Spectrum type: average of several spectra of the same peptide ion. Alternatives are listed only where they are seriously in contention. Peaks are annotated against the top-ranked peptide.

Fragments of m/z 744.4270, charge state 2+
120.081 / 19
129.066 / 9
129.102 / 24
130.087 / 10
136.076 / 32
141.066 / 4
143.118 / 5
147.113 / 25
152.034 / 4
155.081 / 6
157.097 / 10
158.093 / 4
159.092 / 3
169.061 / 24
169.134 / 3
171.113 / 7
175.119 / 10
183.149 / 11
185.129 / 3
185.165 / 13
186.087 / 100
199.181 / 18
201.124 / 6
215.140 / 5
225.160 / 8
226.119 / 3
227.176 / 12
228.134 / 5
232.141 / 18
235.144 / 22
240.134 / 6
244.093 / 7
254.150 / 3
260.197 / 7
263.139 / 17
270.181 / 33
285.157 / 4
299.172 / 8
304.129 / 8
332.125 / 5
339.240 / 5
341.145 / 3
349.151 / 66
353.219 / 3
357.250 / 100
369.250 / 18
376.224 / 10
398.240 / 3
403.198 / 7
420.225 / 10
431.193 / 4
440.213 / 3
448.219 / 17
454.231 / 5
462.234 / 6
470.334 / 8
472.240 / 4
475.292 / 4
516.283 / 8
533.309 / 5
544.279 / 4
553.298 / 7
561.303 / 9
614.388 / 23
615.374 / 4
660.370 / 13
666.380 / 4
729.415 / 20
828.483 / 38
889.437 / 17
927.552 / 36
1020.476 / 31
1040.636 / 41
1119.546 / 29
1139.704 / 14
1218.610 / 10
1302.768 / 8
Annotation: 147.113 -> y1, 260.197 -> y2, 357.250 -> y3, 470.334 -> y4, 614.388 -> y6, 729.415 -> y7, 828.483 -> y8, 927.552 -> y9, 1040.636 -> y10, 1139.704 -> y11, 1302.768 -> y12, 186.087 -> b2, 349.151 -> b3, 448.219 -> b4, 561.303 -> b5, 660.370 -> b6, 129.102 -> y1-H2O, 130.087 -> y1-NH3, 339.240 -> y3-H2O, 169.061 -> b2-NH3, 332.125 -> b3-NH3, 431.193 -> b4-NH3, 544.279 -> b5-NH3, 158.093 -> a2, 420.225 -> a4, 533.309 -> a5, 201.124 -> int(SI), 235.144 -> int(YV-CO), 263.139 -> int(YV), 376.224 -> int(YVL), 475.292 -> int(YVLV), 136.076 -> imm. Y
Proposed peptide: GQYVLVVDGSIPLK
P(correct): 99%
Modified residues: none; Calculated mass: 1486.8395 Da; Matched intensity: 64%; Backbone bonds with an ion: 11 of 13; Protein: Hydrogenase-2 small chain (hybO, P69741)

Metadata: Sample source (organism): Escherichia coli. Acquired with HCD fragmentation.